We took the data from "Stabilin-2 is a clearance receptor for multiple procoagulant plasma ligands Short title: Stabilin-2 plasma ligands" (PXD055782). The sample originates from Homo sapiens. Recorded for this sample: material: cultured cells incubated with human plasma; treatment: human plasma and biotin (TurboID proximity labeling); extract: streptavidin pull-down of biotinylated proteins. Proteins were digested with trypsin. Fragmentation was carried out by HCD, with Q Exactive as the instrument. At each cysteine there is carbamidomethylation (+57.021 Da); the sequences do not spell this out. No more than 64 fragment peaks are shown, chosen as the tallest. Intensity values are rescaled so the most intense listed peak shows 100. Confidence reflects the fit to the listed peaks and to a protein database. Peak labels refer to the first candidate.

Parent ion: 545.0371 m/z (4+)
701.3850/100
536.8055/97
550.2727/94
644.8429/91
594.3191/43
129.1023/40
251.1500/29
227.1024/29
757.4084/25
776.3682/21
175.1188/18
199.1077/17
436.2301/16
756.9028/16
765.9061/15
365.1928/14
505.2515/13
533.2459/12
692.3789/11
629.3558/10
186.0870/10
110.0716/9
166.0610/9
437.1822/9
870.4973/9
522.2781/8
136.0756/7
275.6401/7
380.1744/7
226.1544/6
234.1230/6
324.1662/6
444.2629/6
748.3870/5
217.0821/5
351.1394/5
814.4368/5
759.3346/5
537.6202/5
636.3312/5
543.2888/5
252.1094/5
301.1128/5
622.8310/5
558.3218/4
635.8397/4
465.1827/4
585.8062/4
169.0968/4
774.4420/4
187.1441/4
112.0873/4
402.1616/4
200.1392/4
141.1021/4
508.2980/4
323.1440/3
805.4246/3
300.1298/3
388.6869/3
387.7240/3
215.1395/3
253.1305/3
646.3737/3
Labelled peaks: 110.0716 H immonium | 112.0873 R-NH3 immonium | 175.1188 y1 | 186.0870 int(NA) | 187.1441 int(LT-CO) | 199.1077 int(PE-CO) | 215.1395 int(LT) | 217.0821 int(TD) | 227.1024 int(PE) | 251.1500 b2 | 252.1094 int(HN) | 275.6401 b5++ | 300.1298 int(NAN) | 301.1128 int(DGQ) | 323.1440 int(HNA) | 324.1662 b6++ | 365.1928 b3 | 380.1744 b7-NH3++ | 387.7240 y6++ | 388.6869 b7++ | 402.1616 int(TDGQ) | 436.2301 b4 | 444.2629 y7++ | 508.2980 y8++ | 522.2781 a5 | 533.2459 b5-NH3 | 536.8055 y9++ | 543.2888 y14+++ | 550.2727 b5 | 558.3218 y4-NH3 | 585.8062 y10-NH3++ | 594.3191 y10++ | 629.3558 y5-NH3 | 635.8397 y11-H2O++ | 636.3312 y11-NH3++ | 644.8429 y11++ | 692.3789 y12-H2O++ | 701.3850 y12++ | 756.9028 y13-H2O++ | 757.4084 y6-NH3 | 759.3346 b7-NH3 | 765.9061 y13++ | 774.4420 y6 | 776.3682 b7 | 805.4246 y14-H2O++ | 814.4368 y14++ | 870.4973 y7-NH3
Match: IHNANPELTDGQIQAMLRR
Confidence: firm, 99%
Mods: none | Formula: C91H153N31O29S | Calculated mass: 2176.1171 Da | Mass error: +1.0 ppm | Matched intensity: 86% | Order not shown by the fragments: I1-H2, Q14-R18